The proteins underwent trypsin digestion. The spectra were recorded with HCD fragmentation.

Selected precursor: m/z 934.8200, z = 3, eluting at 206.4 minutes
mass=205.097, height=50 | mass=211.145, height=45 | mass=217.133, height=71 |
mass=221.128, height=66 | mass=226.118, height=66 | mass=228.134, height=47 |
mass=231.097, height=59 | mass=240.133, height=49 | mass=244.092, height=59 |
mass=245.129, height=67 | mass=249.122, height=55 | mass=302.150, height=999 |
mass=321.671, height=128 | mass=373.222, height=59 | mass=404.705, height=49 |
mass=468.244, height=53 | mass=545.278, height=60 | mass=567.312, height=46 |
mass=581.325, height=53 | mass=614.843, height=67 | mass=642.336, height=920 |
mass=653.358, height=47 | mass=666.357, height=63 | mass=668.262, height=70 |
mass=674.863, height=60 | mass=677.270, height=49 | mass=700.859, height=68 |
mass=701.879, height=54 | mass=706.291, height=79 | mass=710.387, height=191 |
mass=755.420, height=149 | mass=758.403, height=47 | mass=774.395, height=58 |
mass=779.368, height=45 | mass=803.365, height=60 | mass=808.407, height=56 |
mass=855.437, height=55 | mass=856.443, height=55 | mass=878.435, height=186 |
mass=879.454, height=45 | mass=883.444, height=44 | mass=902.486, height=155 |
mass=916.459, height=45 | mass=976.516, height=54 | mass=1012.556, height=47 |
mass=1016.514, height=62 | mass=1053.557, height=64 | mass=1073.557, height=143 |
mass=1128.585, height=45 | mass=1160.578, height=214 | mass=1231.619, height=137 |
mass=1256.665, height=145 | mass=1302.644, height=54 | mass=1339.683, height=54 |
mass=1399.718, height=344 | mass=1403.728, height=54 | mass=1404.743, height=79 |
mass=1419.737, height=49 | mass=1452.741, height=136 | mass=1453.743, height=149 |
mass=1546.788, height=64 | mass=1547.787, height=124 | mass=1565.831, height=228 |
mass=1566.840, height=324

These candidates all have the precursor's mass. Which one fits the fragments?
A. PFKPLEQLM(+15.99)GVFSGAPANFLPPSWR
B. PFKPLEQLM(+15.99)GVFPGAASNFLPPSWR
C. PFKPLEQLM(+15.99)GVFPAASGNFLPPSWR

Option: C; peptide: PFKPLEQLM(+15.99)GVFPAASGNFLPPSWR. Matching b and y ions: 14 for A, 13 for B and 16 for C.

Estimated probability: 0.99
Annotation: 642.336 -> y5, 1399.718 -> y13, 1160.578 -> y10, 902.486 -> y7, 755.420 -> y6, 1256.665 -> b11, 1073.557 -> y9, 1231.619 -> y11, 321.671 -> y5++, 1404.743 -> b12 isotope, 217.133 -> a2, 245.129 -> b2, 1546.788 -> y14, 1016.514 -> y8, 545.278 -> y4, 373.222 -> b3, 856.443 -> b16-H2O++, 1302.644 -> y12, 1403.728 -> b12, 468.244 -> internal PLEQ, 581.325 -> internal PLEQL, 240.133 -> internal PAA, 916.459 -> y17-H2O++